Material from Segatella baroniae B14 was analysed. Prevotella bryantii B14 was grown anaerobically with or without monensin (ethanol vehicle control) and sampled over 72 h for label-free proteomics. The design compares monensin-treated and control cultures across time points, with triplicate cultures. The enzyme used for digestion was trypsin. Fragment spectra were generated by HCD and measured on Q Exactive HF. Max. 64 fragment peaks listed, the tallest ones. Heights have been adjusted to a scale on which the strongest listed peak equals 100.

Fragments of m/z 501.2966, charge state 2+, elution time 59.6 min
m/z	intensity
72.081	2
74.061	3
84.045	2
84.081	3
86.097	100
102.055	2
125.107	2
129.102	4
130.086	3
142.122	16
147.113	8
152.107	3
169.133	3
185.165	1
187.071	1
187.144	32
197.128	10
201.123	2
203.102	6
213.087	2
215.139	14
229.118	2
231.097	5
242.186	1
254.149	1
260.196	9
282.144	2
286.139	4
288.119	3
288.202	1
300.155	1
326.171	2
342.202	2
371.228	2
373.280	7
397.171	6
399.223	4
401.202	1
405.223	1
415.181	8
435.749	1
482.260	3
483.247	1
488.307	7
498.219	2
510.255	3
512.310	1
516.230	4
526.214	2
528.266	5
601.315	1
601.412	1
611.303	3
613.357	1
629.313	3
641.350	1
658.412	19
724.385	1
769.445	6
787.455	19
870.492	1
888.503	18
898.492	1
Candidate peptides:
* ITEGIDILK | high, 99%
Modifications: none; Mass error: -1.8 ppm; Share of listed intensity explained: 83%; Species: Segatella baroniae; Neutral mass: 1000.579 Da
Ion assignments:
* 74.06 = immonium T
* 84.05 = immonium E-H2O
* 84.08 = immonium K-NH3
* 86.10 = immonium L/I
* 102.06 = immonium E
* 129.10 = y1-H2O
* 130.09 = y1-NH3
* 147.11 = y1
* 187.07 = int EG
* 187.14 = a2
* 197.13 = b2-H2O
* 201.12 = int ID-CO
* 203.10 = int TE-CO
* 213.09 = int TE-H2O
* 215.14 = b2
* 229.12 = int ID
* 231.10 = int TE
* 242.19 = y2-H2O
* 260.20 = y2
* 282.14 = int EGI-H2O
* 286.14 = int GID
* 288.12 = int TEG
* 300.16 = int EGI
* 326.17 = b3-H2O
* 342.20 = int IDI
* 373.28 = y3
* 399.22 = int GIDI
* 401.20 = b4
* 415.18 = int EGID
* 435.75 = y8-H2O(2+)
* 488.31 = y4
* 601.32 = a6
* 611.30 = b6-H2O
* 629.31 = b6
* 658.41 = y6
* 724.39 = b7-H2O
* 769.45 = y7-H2O
* 787.46 = y7
* 870.49 = y8-H2O
* 888.50 = y8